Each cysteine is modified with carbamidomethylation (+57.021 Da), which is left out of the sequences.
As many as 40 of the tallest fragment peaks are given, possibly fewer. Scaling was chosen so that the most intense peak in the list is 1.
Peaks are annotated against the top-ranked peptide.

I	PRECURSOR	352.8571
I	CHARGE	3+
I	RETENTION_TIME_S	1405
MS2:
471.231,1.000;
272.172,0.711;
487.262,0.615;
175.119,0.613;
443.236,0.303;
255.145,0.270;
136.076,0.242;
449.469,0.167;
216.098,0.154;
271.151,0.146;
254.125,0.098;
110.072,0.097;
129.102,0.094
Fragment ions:
y1	175.119
y2	272.172
y4	487.262
b2	271.151
b4	471.231
y2-17	255.145
b2-17	254.125
a4	443.236
internal SQ	216.098
First choice: NRAEVSQPR
Assignment confidence: confident, 99%
Molecular formula: C42H73N17O15 | Theoretical neutral mass: 1055.5472 Da | Share of listed intensity explained: 87% | Backbone bonds with an ion: 5 of 8 | Species: Equus caballus | Precursor neutral mass: 1055.549 Da

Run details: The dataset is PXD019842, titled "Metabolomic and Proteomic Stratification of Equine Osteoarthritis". Species sampled: Equus caballus. Digestion of the proteins employed trypsin. The peptides were measured on Q Exactive.